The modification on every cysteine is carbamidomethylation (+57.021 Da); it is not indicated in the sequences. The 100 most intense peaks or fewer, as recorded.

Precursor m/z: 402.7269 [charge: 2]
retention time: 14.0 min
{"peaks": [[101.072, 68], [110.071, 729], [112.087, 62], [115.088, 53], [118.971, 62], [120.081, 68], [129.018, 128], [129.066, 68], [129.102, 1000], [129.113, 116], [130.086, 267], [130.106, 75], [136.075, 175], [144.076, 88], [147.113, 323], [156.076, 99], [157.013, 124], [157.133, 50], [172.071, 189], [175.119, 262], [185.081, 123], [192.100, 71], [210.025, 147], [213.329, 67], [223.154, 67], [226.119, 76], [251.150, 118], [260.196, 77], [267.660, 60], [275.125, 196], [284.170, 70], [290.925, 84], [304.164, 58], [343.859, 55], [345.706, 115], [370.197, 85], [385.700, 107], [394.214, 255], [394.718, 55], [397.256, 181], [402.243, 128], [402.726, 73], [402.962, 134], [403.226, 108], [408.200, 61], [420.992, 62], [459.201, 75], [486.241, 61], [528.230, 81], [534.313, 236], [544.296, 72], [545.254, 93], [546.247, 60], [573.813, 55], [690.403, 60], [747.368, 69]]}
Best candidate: NGVHHIK [0.99]
Molecular formula: C35H57N13O9 | Monoisotopic mass: 803.4402 Da | Precursor error: -1.2 ppm | Share of listed intensity explained: 59% | Cleavages seen: 6 of 6 | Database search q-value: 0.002 | Organism: Mus musculus | Measured neutral mass: 803.439 Da | Specificity: one end was not made by the enzyme | Order not fixed by the main ion series: none
Annotated peaks:
ion	m/z
y1	147.113
y2	260.196
y3	397.256
y4	534.313
y4²⁺	267.660
y6	690.403
y6²⁺	345.706
b2	172.071
b4	408.200
b5	545.254
y1-H2O	129.102
y1-NH3	130.086
b5-NH3	528.230
a2	144.076
prec-NH3²⁺	394.214
prec²⁺	402.726
HI-CO internal	223.154
HI internal	251.150
HH internal	275.125
H immonium	110.071
y1-H2O isotope	130.106
prec-NH3²⁺ isotope	394.718

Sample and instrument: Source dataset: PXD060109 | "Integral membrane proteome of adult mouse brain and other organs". In terms of species, the sample is from Mus musculus. Conditions of this sample: genotype: wild type; material: intestine; extract: integral membrane fraction (carbonate-extracted); time: adult. Peptides were generated by digestion with trypsin.